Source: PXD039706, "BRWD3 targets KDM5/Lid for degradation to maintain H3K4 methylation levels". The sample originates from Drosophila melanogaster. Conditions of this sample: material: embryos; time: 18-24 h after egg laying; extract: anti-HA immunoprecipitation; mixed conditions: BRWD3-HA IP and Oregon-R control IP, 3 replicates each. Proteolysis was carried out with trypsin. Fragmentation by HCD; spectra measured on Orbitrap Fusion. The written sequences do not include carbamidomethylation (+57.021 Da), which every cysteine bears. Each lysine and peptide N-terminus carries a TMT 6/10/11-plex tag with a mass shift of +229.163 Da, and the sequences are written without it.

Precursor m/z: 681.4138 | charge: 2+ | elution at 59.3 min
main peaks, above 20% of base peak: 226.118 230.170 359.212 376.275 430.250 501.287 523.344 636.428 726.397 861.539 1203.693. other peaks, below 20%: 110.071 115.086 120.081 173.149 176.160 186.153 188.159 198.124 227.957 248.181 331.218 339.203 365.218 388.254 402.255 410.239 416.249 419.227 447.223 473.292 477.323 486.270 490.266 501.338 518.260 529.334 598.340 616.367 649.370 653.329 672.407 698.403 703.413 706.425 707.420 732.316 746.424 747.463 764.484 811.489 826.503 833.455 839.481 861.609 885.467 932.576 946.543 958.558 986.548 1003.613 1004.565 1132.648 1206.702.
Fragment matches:
376.275: y1
523.344: y2
636.428: y3
764.484: y4
861.539: y5
932.576: y6
1003.613: y7
359.212: b1
430.250: b2
501.287: b3
598.340: b4
726.397: b5
839.481: b6
986.548: b7
747.463: y4-NH3
331.218: a1
402.255: a2
473.292: a3
698.403: a5
811.489: a6
958.558: a7
672.407: precursor-H2O++
198.124: int. PQ-CO
226.118: int. PQ
339.203: int. PQI
410.239: int. APQI
486.270: int. PQIF
120.081: imm(F)
230.170: tag ion
Proposed peptide: EAAPQIFK
Estimated probability: 99%
Mods: only the fixed ones; Monoisotopic mass: 1360.8120 Da; Precursor mass error: +0.7 ppm; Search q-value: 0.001; Measured neutral mass: 1360.813 Da; Peptide ends: one end was not made by the enzyme; Residues the ladder does not order: none